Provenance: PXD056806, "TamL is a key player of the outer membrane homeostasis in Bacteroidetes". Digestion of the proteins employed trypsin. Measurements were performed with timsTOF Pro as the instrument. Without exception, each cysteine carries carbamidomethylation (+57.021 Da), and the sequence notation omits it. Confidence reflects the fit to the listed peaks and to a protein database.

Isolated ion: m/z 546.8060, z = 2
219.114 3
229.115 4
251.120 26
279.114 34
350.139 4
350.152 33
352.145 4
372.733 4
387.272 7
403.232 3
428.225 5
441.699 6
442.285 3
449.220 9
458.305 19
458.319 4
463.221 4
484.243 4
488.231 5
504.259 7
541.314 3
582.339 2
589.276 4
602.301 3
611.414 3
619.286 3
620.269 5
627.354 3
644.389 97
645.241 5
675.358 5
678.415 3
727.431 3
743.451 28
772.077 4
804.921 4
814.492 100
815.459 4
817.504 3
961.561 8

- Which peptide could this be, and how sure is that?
  MFAVWAVLR
Confidence: confident

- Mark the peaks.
  814.492 is y7 | 644.389 is y5 | 279.114 is b2 | 350.152 is b3 | 743.451 is y6 | 251.120 is a2 | 458.305 is y4 | 449.220 is b4 | 961.561 is y8 | 387.272 is y3 | 504.259 is internal-FAVW | 428.225 is internal-AVWA | 627.354 is y5-NH3 | 219.114 is internal-FA

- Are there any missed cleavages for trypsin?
  No, none.

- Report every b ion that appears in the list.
  b2, b3 and b4.